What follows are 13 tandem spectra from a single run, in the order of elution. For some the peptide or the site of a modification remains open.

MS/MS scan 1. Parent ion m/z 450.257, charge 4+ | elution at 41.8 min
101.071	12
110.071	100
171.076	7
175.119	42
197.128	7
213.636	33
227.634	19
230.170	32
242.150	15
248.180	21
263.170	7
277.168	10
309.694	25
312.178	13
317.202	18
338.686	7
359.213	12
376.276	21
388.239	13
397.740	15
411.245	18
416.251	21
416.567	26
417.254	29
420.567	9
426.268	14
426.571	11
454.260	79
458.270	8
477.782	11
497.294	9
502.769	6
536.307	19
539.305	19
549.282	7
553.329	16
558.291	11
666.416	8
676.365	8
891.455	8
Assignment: [+229.1629]-SHVLQLTNHQVHR
Confidence: 99%
Observed mass: 1796.999 Da
Order not shown by the fragments: T7-N8
Peaks accounted for:
  101.071 immonium Q
  110.071 immonium H
  175.119 y1
  227.634 b2 2+
  230.170 intact tag
  242.150 int LQ
  277.168 b3 2+
  312.178 y2
  317.202 b1
  338.686 y5 2+
  397.740 b5 2+
  411.245 y3
  426.268 a2
  454.260 b2
  502.769 y8 2+
  539.305 y4
  553.329 b3
  558.291 y9-NH3 2+
  666.416 b4
  676.365 y5
  891.455 y7

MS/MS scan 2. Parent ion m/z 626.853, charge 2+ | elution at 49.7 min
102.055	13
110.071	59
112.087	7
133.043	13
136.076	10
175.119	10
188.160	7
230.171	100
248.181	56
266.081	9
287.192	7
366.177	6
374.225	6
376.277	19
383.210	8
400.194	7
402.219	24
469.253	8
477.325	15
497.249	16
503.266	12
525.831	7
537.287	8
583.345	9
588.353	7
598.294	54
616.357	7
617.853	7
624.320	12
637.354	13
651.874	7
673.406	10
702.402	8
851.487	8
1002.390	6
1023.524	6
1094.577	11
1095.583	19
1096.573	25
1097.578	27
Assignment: [+229.1629]-GDTIC[+57.0215]TK[+229.1629]
Confidence: 99%
From protein: Complement factor H (CFH, Q28085)
Observed mass: 1251.691 Da
Order not shown by the fragments: none
Peaks accounted for:
  133.043 immonium C(cam)
  230.171 intact tag
  287.192 b1
  374.225 a2
  376.277 y1
  402.219 b2
  477.325 y2
  503.266 b3
  588.353 a4
  616.357 b4
  617.853 parent-H2O 2+
  637.354 y3
  851.487 y5

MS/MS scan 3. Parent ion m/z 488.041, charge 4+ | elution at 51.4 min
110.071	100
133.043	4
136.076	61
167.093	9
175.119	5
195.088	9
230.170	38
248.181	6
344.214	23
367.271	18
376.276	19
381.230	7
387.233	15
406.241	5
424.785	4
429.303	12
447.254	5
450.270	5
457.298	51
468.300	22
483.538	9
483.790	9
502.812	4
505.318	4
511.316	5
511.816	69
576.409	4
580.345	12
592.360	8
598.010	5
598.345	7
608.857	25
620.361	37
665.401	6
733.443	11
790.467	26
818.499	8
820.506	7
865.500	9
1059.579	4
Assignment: [+229.1629]-NLYLGHSSDK[+229.1629]K[+229.1629]
Confidence: 99%
From protein: Haptoglobin (HP, Q2TBU0)
Observed mass: 1948.135 Da
Order not shown by the fragments: none
Peaks accounted for:
  110.071 immonium H
  136.076 immonium Y
  167.093 int GH-CO
  195.088 int GH
  230.170 intact tag
  344.214 b1
  367.271 y2 2+
  376.276 y1
  387.233 y6 3+
  406.241 y7 3+
  424.785 y3 2+
  429.303 a2
  457.298 b2
  468.300 y4 2+
  483.538 parent-H2O 4+
  483.790 parent-NH3 4+
  502.812 y5-H2O 2+
  511.816 y5 2+
  580.345 y6 2+
  592.360 a3
  608.857 y7 2+
  620.361 b3
  665.401 y8 2+
  733.443 b4
  790.467 b5

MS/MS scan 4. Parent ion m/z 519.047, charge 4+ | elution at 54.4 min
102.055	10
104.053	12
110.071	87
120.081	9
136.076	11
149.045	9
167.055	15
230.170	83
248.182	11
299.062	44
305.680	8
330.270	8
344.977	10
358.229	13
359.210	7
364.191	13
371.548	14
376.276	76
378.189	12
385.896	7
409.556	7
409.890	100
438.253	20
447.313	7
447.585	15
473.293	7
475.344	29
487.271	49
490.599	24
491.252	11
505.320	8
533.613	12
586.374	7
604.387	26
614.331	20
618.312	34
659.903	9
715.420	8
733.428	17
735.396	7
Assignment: [+229.1629]-QEMHK[+229.1629]DLEEVK[+229.1629]
Confidence: 99%
From protein: Apolipoprotein A-I (APOA1, P15497)
Observed mass: 2072.159 Da
Order not shown by the fragments: none
Peaks accounted for:
  102.055 immonium E
  104.053 immonium M
  110.071 immonium H
  230.170 intact tag
  358.229 b1
  371.548 b5 3+
  376.276 y1
  378.189 b4 2+
  409.890 b6 3+
  447.585 b7 3+
  473.293 int K[+229.1629]D
  475.344 y2
  487.271 b2
  490.599 b8 3+
  533.613 b9 3+
  586.374 y3-H2O
  604.387 y3
  614.331 b6 2+
  618.312 b3
  659.903 y7 2+
  715.420 y4-H2O
  733.428 y4
  735.396 b8 2+

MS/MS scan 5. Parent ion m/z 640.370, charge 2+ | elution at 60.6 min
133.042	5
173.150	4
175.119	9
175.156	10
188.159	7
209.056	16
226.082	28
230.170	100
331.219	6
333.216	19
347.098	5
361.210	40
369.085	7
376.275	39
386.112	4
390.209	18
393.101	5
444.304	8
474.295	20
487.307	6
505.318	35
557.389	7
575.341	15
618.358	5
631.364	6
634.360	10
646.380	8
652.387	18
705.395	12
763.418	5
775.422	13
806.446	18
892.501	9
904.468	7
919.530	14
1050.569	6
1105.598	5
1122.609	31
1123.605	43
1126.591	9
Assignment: [+229.1629]-MLTAEEK[+229.1629]
Confidence: 99%
From protein: Hemoglobin subunit beta (HBB, P02070)
Observed mass: 1278.725 Da
Order not shown by the fragments: none
Peaks accounted for:
  230.170 intact tag
  333.216 a1
  361.210 b1
  376.275 y1
  474.295 b2
  487.307 y2-H2O
  505.318 y2
  575.341 b3
  631.364 parent-H2O 2+
  634.360 y3
  646.380 b4
  705.395 y4
  775.422 b5
  806.446 y5
  904.468 b6
  919.530 y6

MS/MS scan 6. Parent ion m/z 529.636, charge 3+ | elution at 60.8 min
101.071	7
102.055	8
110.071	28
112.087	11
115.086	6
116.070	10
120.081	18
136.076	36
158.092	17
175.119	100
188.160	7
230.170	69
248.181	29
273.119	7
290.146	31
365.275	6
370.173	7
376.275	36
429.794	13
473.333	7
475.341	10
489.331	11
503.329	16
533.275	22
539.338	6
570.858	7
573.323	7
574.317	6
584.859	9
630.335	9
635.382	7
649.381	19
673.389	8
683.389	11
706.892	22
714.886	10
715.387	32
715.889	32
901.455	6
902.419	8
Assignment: [+229.1629]-GK[+229.1629]ITFYEDR
Confidence: 99%
Observed mass: 1585.886 Da
Order not shown by the fragments: G1-T4
Peaks accounted for:
  102.055 immonium E
  112.087 immonium R-NH3
  120.081 immonium F
  136.076 immonium Y
  158.092 y1-NH3
  175.119 y1
  230.170 intact tag
  273.119 y2-NH3
  290.146 y2
  429.794 b4 2+
  503.329 b5 2+
  584.859 b6 2+
  649.381 b7 2+
  706.892 b8 2+

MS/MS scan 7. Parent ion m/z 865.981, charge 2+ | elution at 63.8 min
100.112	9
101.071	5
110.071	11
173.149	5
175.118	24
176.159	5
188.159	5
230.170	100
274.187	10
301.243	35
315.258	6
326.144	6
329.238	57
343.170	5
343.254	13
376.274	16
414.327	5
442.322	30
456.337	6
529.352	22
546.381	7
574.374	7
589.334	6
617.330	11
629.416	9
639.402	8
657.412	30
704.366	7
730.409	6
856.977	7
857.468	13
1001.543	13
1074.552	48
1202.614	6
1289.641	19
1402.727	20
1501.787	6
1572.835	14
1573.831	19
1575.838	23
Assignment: [+229.1629]-INC[+57.0215]IPDQSPTK[+229.1629]
Confidence: 90%
From protein: Maltase-glucoamylase (MGAM, A0ABI0NWJ5)
Observed mass: 1729.947 Da
Order not shown by the fragments: N2-C3, P5-S8, P9-T10
Peaks accounted for:
  101.071 immonium Q
  230.170 intact tag
  315.258 a1
  343.254 b1
  376.274 y1
  574.374 y3
  589.334 a3
  617.330 b3
  730.409 b4
  856.977 parent-H2O 2+
  857.468 parent-NH3 2+
  1001.543 y7

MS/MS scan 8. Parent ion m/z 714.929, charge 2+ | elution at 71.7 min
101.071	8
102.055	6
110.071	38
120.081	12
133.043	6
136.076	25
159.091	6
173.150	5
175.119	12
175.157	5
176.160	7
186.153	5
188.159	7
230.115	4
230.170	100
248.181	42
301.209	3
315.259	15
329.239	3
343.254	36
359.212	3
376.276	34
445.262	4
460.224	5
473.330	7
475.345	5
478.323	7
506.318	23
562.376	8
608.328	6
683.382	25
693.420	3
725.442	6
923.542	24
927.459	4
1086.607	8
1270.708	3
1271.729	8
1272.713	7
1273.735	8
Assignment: [+229.1629]-LYPTYSVK[+229.1629]
Confidence: 99%
From protein: Phosphatidylinositol-glycan-specific phospholipase D (GPLD1, P80109)
Observed mass: 1427.843 Da
Order not shown by the fragments: P3-T4
Peaks accounted for:
  136.076 immonium Y
  230.170 intact tag
  315.259 a1
  343.254 b1
  376.276 y1
  475.345 y2
  478.323 a2
  506.318 b2
  562.376 y3
  725.442 y4
  923.542 y6
  1086.607 y7

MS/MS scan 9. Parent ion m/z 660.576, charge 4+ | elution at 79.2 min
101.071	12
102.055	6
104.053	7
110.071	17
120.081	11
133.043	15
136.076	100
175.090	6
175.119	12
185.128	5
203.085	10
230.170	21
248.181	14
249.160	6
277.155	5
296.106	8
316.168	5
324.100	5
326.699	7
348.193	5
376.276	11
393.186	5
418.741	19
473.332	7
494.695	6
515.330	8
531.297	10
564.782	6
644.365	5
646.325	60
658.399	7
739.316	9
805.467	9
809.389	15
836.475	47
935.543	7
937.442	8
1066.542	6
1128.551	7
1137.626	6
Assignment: [+229.1629]-SVDDYQEC[+57.0215]YLAMVPSHAVVAR
Confidence: 99%
From protein: Serotransferrin (TF, Q29443)
Observed mass: 2638.275 Da
Order not shown by the fragments: S1-D3, E7-L10, A11-M12, P14-S15, A17-A20
Peaks accounted for:
  101.071 immonium Q
  102.055 immonium E
  104.053 immonium M
  110.071 immonium H
  133.043 immonium C(cam)
  136.076 immonium Y
  175.090 int AM-CO
  175.119 y1
  185.128 int LA
  203.085 int AM
  230.170 intact tag
  249.160 int YL-CO
  277.155 int YL
  296.106 int C[+57.0215]Y-CO
  316.168 int LAM
  324.100 int C[+57.0215]Y
  326.699 y6 2+
  348.193 int YLA
  393.186 int PSHA
  418.741 y8 2+
  515.330 y5
  531.297 b3
  646.325 b4
  809.389 b5
  836.475 y8
  935.543 y9
  937.442 b6
  1137.626 y11

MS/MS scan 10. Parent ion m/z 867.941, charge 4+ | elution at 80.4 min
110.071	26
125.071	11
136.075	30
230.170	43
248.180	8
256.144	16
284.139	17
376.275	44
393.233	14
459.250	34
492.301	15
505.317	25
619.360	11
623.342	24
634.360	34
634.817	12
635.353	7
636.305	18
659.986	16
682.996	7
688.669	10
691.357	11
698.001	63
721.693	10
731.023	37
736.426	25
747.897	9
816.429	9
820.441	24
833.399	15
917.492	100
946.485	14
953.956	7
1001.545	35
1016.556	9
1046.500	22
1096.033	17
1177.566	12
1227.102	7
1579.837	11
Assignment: [+229.1629]-SC[+57.0215]EINIHGQILHC[+57.0215]DANVYVVPWEEK[+229.1629]
Confidence: 99%
Observed mass: 3467.735 Da
Order not shown by the fragments: S1-N5, H7-Q9, C13-D14
Peaks accounted for:
  110.071 immonium H
  136.075 immonium Y
  230.170 intact tag
  256.144 int PW-CO
  284.139 int PW
  376.275 y1
  459.250 y5 2+
  505.317 y2
  634.360 y3
  634.817 b9 2+
  636.305 b14 3+
  659.986 b15 3+
  691.357 b10 2+
  698.001 b16 3+
  731.023 b17 3+
  747.897 b11 2+
  816.429 b12 2+
  820.441 y4
  833.399 b5
  917.492 y5
  946.485 b6
  953.956 b14 2+
  1016.556 y6
  1046.500 b16 2+
  1096.033 b17 2+
  1177.566 b18 2+
  1227.102 b19 2+

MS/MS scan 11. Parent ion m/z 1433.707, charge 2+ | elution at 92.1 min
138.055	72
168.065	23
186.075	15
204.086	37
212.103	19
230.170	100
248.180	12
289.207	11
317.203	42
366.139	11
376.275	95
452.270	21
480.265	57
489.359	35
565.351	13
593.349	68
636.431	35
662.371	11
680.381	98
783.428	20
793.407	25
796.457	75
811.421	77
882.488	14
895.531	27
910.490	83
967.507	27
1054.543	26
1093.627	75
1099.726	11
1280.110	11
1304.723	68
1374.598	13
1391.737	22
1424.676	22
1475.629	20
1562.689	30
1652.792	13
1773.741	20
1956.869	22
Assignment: [+229.1629]-SYLSMVGSC[+57.0215]C[+57.0215]TSPNPTVC[+57.0215]FLK[+229.1629]
Confidence: 99%
Observed mass: 2865.399 Da
Order not shown by the fragments: T11-S12, P13-N14, P15-T16
Peaks accounted for:
  212.103 int PN
  230.170 intact tag
  289.207 a1
  317.203 b1
  376.275 y1
  452.270 a2
  480.265 b2
  489.359 y2
  565.351 a3
  593.349 b3
  636.431 y3
  662.371 b4-H2O
  680.381 b4
  783.428 a5
  793.407 b5-H2O
  796.457 y4
  811.421 b5
  895.531 y5
  910.490 b6
  967.507 b7
  1054.543 b8
  1093.627 y7
  1304.723 y9
  1374.598 b10
  1562.689 b12

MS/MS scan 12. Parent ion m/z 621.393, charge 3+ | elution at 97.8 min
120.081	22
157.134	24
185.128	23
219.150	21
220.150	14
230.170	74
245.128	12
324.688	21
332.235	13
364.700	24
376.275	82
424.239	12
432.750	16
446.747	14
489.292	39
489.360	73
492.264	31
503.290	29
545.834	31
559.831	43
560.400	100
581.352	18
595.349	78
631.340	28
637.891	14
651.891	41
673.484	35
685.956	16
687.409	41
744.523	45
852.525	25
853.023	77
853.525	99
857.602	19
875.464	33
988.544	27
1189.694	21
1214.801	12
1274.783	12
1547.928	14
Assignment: [+229.1629]-FK[+229.1629]HGFNLLAK[+229.1629]
Confidence: 75%
Alternative assignments: [+229.1629]-FK[+229.1629]HGFNLALK[+229.1629] (prob. 15%)
Observed mass: 1861.157 Da
Peaks accounted for, taking the likeliest candidate:
  120.081 immonium F
  230.170 intact tag
  376.275 y1
  560.400 y3
  595.349 b6 2+
  651.891 b7 2+
  673.484 y4
  1189.694 b6

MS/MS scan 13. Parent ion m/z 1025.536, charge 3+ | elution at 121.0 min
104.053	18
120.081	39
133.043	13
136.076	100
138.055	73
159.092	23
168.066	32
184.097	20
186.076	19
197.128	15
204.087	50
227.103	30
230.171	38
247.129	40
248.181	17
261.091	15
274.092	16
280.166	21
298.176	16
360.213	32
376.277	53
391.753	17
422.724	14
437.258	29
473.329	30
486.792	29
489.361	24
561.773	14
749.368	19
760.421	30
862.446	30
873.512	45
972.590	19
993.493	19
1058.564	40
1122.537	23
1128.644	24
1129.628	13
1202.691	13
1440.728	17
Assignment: [+229.1629]-DATMTIMEISLLTGFYPNQDDLK[+229.1629]
Confidence: 90%
From protein: Complement C3 (LOC528040, E1B805)
Observed mass: 3073.586 Da
Order not shown by the fragments: D1-T5, I9-Y16, P17-Q19
Peaks accounted for:
  104.053 immonium M
  120.081 immonium F
  136.076 immonium Y
  230.171 intact tag
  360.213 y4 2+
  376.277 y1
  489.361 y2
  749.368 b5
  862.446 b6
  993.493 b7
  1058.564 y7
  1122.537 b8

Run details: Origin (species): Bos taurus. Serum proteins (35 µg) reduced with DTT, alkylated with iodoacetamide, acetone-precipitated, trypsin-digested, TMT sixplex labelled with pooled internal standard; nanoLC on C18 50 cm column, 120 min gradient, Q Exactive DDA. Sample conditions: material: serum; time: 12-24 h after calving; mixed groups: retained placenta and physiologic puerperium samples plus pooled internal standard. Enzyme used for proteolysis: trypsin. Data acquired on Q Exactive.